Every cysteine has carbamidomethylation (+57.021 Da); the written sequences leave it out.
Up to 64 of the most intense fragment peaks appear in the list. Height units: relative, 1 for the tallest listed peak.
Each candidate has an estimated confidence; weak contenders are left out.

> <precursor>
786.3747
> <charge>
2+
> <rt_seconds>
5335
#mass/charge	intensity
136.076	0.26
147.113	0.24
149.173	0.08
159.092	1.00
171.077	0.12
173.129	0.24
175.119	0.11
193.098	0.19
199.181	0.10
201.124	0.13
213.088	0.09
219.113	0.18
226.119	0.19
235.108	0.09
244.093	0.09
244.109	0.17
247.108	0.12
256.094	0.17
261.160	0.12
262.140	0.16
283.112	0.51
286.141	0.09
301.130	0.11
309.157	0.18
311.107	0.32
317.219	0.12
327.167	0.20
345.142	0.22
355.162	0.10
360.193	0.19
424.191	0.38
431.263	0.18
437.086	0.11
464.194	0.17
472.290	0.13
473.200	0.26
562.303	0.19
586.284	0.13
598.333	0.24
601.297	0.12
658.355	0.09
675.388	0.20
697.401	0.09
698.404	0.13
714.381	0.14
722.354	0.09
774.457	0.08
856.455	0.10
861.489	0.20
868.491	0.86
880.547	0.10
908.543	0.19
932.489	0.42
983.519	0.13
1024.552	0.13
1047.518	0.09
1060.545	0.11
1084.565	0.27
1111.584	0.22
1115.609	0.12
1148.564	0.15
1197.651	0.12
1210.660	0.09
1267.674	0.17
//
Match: M[Oxidation]YLTDPIADM[Oxidation]LTR (0.99)
Chemical formula: C67H110N16O23S2 | Theoretical neutral mass: 1570.7371 Da | Precursor error: -1.4 ppm | Share of listed intensity explained: 35% | Cleavages seen: 6 of 12 | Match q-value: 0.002 | Organism: Fusobacterium nucleatum | Order not shown by the fragments: M1-Y2, P6-I7, A8-T12
Interpreted peaks:
175.12: y1
722.35: y6
932.49: y8
1047.52: y9
1148.56: y10
311.11: b2
424.19: b3
472.29: y4-CH4SO
658.36: y6-CH4SO
868.49: y8-CH4SO
983.52: y9-CH4SO
1084.57: y10-CH4SO
1197.65: y11-CH4SO
247.11: b2-CH4SO
360.19: b3-CH4SO
283.11: a2
136.08: Y immonium

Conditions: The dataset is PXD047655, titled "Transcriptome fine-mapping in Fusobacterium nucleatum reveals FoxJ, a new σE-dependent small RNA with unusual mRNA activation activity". The sample originates from Fusobacterium nucleatum subsp. nucleatum ATCC 23726. Experimental condition: strain: ATCC 23726; material: cells; genome: NZ_CP028109.1. Enzyme used for proteolysis: trypsin. The mass spectrometer used was Orbitrap Fusion, with HCD as the fragmentation method.